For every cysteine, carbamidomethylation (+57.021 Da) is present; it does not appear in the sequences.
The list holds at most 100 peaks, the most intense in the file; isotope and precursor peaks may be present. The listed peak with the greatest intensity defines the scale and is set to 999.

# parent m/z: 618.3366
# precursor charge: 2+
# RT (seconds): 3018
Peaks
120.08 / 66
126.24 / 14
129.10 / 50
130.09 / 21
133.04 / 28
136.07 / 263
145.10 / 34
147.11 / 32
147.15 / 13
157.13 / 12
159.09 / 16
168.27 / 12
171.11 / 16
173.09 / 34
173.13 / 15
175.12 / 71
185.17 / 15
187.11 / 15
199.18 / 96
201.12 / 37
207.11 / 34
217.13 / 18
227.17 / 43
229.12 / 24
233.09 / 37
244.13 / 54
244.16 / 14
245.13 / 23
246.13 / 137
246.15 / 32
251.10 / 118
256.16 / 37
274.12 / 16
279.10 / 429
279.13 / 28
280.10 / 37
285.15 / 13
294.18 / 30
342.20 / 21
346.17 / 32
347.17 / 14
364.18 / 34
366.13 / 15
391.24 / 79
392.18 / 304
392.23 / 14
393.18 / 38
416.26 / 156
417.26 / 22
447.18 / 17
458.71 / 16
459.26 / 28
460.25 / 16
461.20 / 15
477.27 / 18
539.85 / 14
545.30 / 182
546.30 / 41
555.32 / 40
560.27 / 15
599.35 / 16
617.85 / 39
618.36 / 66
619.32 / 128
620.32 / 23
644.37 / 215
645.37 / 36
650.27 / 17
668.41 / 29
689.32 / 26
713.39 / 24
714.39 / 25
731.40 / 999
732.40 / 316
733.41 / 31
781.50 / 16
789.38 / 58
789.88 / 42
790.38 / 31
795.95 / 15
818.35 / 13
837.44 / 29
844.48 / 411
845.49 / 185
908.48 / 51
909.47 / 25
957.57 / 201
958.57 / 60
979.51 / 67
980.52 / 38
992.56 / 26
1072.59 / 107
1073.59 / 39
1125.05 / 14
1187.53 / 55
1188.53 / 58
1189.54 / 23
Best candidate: YDLLSVEGLAR
P(correct): 0.99
Mods: none; Elemental formula: C55H90N14O18; Theoretical neutral mass: 1234.6558 Da; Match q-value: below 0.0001; Source protein: Phenylalanine--tRNA ligase beta subunit (fars-3, Q19713); Position in protein: 72-82; Species: Caenorhabditis elegans; Measured neutral mass: 1234.659 Da
Peaks accounted for:
- y1, 175.12
- y2, 246.15
- y4, 416.26
- y5, 545.30
- y6, 644.37
- y7, 731.40
- y8, 844.48
- y9, 957.57
- y10, 1072.59
- b2, 279.10
- b3, 392.18
- y7-H2O, 713.39
- a2, 251.10
- a3, 364.18
- GL internal, 171.11
- LS-CO internal, 173.13
- SV internal, 187.11
- LL-CO internal, 199.18
- LS internal, 201.12
- LL internal, 227.17
- DL internal, 229.12
- DLL internal, 342.20
- imm Y, 136.07
- b2 isotope, 280.10
- b3 isotope, 393.18
- y4 isotope, 417.26
- y5 isotope, 546.30
- y6 isotope, 645.37
- y7 isotope, 732.40
- y7 2nd isotope, 733.41
- y8 isotope, 845.49
- y9 isotope, 958.57

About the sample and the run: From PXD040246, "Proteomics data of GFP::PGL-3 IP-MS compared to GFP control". The sample derives from Caenorhabditis elegans. Experimental condition: material: embryos; treatment: heat stress (26 °C); extract: GFP-Trap immunoprecipitation. The sample was digested using trypsin. MS/MS on Orbitrap Exploris 480, fragmentation by HCD.